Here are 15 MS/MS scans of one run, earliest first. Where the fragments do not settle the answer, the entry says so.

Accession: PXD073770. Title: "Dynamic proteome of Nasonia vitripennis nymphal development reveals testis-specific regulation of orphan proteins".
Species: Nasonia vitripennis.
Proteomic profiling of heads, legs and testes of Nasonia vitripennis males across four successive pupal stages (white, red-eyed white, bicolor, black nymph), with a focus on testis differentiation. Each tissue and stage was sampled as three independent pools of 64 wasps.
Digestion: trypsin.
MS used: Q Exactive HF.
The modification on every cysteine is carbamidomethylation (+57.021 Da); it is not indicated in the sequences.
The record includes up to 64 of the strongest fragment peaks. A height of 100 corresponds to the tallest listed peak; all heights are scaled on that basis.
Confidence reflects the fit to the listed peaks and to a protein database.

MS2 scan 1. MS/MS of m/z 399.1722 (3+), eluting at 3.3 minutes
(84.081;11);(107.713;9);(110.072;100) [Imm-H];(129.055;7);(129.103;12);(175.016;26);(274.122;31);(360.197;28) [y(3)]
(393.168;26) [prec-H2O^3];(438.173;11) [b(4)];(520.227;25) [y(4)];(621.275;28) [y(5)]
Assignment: HENGHTCANR
Assignment confidence: very likely, 90%
Mods: only the fixed ones | Theoretical neutral mass: 1194.4949 Da | Residues whose order the peaks leave open: H1-G4, A8-R10

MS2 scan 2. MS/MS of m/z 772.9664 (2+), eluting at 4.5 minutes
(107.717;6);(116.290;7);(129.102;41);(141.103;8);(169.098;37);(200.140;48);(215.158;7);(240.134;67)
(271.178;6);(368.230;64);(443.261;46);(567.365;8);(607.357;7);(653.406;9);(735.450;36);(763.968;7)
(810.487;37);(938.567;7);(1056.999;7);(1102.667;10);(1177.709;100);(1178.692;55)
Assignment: unassigned

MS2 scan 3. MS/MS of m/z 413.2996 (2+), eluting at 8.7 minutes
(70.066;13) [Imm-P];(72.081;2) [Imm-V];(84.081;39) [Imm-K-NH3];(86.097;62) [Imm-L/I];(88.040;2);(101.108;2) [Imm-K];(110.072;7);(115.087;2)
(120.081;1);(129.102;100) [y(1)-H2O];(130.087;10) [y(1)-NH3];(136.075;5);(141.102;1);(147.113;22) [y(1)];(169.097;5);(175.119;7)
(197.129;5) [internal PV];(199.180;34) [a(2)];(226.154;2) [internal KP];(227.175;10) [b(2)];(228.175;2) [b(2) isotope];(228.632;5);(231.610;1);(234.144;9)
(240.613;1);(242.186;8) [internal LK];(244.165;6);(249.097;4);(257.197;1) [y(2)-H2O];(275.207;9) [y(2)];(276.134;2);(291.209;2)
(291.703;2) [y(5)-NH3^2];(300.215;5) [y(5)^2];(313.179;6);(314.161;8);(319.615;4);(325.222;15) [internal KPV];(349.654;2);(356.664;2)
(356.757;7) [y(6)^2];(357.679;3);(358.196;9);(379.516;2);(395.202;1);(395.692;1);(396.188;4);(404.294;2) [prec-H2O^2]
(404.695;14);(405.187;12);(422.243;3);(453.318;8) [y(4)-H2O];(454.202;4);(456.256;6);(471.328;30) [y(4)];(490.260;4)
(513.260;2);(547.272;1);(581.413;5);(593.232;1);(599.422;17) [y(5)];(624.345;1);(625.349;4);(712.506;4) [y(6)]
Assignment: ILKPVKK
Assignment confidence: likely, 80%

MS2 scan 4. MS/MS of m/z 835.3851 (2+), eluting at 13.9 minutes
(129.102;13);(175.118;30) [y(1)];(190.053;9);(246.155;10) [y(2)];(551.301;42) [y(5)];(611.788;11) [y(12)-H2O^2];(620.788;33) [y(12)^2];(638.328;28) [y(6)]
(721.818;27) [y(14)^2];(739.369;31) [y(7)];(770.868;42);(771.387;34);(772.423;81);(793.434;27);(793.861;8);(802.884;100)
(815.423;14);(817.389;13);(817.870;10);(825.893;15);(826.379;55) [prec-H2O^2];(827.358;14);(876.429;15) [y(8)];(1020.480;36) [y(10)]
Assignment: LNSDGYGSHTSPAHAR
Assignment confidence: near certain, 99%
Mods: none | Theoretical neutral mass: 1668.7604 Da | Residues whose order the peaks leave open: L1-N2, S3-D4, G5-Y6, G7-S8, P12-H14

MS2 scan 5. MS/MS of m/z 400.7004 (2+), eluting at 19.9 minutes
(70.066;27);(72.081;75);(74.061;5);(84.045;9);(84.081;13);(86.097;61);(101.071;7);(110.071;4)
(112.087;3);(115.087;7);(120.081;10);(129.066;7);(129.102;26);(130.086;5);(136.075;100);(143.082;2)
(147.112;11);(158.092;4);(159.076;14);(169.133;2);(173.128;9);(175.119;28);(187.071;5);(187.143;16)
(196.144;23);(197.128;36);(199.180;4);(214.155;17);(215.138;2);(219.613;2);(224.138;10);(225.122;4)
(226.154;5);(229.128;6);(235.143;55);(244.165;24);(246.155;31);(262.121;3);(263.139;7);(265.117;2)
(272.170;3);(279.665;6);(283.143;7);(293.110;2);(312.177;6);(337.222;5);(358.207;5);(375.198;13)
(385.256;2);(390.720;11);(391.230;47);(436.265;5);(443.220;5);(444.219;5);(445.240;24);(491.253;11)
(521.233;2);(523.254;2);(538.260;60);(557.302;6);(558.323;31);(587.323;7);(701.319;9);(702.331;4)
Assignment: unassigned

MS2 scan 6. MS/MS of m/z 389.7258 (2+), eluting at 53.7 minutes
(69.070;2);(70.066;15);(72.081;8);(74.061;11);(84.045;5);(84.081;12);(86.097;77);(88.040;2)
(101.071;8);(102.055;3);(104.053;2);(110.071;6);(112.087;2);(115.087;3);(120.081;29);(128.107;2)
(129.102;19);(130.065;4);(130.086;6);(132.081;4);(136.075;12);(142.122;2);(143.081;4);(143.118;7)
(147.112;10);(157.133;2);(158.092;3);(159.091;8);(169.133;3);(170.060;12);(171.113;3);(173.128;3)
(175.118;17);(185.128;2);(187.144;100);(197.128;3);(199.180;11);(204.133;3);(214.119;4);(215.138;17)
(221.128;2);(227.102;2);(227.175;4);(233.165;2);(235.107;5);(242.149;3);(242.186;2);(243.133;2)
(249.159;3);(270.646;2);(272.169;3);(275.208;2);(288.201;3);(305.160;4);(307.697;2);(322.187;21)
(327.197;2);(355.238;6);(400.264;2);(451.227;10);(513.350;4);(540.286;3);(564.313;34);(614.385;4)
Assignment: unassigned

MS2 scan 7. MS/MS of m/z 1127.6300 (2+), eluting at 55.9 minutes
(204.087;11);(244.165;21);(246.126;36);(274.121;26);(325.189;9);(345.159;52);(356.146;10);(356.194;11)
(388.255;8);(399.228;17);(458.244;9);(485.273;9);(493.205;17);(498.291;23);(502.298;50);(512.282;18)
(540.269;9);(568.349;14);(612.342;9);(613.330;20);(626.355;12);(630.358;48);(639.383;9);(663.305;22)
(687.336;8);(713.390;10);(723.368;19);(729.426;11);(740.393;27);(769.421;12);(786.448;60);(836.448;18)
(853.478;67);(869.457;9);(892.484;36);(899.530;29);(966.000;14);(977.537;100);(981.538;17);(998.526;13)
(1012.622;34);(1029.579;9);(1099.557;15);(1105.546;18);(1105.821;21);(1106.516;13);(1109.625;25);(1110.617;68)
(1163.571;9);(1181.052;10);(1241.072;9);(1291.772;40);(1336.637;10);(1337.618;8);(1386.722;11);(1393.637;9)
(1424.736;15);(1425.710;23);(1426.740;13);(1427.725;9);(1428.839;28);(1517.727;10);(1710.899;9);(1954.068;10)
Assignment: no peptide assigned

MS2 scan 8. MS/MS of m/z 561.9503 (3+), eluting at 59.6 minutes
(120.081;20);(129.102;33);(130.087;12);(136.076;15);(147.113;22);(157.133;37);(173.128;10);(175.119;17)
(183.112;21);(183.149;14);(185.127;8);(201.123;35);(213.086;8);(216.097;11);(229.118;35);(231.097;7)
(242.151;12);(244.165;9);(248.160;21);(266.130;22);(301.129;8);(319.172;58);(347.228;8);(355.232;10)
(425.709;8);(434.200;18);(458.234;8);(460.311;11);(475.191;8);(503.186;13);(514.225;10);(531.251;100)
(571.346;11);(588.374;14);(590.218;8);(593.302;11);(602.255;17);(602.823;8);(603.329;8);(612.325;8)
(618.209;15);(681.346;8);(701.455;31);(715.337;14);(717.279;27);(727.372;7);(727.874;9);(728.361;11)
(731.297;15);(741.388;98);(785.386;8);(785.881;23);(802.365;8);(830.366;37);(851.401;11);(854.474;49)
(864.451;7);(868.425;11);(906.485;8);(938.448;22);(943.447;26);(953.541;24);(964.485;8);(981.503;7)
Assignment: no peptide assigned
Seems to contain ions of: QERPVNGSLLQLVTK, charge 3, m/z 561.32; its peaks: y(1) 147.113, y(2) 248.160, y(3) 347.228, y(4) 460.311, y(5) 588.374, y(6) 701.455, b(8) 868.425

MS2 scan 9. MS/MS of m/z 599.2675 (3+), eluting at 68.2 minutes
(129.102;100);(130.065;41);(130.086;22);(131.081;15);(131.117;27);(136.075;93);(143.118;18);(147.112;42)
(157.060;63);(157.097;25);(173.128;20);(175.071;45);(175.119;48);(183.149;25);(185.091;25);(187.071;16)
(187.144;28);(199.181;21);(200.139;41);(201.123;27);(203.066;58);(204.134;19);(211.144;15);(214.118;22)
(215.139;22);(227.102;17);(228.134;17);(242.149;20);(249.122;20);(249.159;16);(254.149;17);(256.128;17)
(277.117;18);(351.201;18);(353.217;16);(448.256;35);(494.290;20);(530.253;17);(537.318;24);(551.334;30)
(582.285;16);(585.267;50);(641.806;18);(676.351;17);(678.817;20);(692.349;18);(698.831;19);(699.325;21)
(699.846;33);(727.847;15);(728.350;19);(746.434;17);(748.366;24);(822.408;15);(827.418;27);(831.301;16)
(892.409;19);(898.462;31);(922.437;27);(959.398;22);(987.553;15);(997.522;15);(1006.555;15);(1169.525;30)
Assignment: no peptide assigned

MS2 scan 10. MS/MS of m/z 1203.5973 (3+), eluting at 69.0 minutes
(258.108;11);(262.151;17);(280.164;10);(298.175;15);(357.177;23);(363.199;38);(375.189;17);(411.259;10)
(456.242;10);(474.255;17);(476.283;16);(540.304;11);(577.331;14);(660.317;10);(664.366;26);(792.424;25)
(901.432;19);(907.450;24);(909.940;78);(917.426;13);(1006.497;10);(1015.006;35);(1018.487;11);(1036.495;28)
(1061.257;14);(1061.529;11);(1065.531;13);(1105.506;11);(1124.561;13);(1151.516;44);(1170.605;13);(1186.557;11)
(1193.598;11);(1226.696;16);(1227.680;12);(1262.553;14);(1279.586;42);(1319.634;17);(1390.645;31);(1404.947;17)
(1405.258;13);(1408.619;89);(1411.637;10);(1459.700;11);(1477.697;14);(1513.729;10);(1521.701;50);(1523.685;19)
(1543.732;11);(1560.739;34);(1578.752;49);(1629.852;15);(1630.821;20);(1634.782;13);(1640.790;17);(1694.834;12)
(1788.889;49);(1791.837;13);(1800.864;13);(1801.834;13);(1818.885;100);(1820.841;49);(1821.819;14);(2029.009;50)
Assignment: unknown

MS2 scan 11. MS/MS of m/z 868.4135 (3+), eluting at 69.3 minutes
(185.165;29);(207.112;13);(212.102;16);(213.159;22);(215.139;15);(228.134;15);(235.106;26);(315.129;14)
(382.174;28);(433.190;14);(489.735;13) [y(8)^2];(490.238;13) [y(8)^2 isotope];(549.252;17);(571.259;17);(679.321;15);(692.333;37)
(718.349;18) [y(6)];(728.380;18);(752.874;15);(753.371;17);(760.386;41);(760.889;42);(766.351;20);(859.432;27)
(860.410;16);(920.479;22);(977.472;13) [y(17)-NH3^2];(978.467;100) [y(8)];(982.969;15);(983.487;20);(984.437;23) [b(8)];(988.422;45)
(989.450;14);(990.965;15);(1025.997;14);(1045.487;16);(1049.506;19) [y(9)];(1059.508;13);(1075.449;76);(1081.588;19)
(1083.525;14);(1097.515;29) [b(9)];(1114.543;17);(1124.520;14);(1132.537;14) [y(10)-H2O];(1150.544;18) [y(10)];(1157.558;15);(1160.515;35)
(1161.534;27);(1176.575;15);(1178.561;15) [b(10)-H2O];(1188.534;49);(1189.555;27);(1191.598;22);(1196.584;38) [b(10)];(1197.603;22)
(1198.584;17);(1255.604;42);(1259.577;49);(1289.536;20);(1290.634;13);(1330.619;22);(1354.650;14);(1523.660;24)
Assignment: VCNVCHTLLVQETAPYFSRDPP
Assignment confidence: very likely, 90%
Mods: only the fixed ones | Theoretical neutral mass: 2602.2308 Da | Residues whose order the peaks leave open: V1-L8, Q11-E12, P15-Y16, F17-P22

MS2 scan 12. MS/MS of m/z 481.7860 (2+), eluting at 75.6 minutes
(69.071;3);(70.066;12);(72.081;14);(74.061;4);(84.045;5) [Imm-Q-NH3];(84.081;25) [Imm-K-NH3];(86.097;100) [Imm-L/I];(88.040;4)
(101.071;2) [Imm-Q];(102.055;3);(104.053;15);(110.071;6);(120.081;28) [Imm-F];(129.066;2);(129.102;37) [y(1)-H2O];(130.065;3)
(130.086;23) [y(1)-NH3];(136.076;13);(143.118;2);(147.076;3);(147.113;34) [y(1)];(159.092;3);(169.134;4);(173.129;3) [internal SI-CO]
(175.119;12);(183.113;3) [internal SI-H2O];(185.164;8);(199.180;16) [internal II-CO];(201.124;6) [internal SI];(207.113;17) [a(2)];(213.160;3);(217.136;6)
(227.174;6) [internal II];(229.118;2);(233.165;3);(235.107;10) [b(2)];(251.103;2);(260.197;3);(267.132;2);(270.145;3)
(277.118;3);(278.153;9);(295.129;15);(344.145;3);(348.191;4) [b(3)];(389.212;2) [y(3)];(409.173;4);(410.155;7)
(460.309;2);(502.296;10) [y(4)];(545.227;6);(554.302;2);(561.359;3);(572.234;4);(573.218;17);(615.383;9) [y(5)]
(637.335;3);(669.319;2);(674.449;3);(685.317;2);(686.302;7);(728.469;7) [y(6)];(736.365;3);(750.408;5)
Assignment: FSIILQNK
Assignment confidence: toss-up, 55%
Runners-up: SFLILVDR, long shot, 10%
The fragments do not clearly separate these candidates.

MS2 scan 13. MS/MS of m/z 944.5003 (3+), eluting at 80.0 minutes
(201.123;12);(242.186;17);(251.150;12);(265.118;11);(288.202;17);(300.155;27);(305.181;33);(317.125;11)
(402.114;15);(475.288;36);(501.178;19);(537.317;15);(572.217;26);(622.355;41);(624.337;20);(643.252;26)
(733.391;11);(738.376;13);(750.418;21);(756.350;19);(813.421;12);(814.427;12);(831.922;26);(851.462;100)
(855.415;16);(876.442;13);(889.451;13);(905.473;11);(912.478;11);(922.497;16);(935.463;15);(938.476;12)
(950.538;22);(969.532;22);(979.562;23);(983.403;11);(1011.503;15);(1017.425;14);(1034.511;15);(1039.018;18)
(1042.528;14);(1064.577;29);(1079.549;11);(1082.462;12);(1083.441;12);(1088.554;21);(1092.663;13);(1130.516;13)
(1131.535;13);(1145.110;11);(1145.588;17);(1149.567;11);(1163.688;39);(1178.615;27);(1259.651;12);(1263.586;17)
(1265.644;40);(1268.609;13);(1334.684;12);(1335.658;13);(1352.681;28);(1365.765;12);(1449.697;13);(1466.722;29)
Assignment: not identified

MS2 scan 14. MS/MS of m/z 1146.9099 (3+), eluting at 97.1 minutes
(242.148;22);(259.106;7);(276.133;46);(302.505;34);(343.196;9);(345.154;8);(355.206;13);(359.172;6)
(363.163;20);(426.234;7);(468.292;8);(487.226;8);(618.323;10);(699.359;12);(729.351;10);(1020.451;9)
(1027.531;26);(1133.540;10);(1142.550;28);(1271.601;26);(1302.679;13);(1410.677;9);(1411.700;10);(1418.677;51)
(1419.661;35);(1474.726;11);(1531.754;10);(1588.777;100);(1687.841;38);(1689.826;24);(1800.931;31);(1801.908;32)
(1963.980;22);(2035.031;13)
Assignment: unassigned

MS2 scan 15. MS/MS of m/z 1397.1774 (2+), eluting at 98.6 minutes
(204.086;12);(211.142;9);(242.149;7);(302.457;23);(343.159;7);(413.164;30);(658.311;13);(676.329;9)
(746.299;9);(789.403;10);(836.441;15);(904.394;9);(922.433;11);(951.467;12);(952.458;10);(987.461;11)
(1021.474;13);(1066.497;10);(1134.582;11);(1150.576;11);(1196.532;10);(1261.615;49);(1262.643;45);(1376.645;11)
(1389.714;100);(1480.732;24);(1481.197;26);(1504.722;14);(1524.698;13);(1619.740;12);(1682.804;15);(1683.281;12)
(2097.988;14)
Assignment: no peptide assigned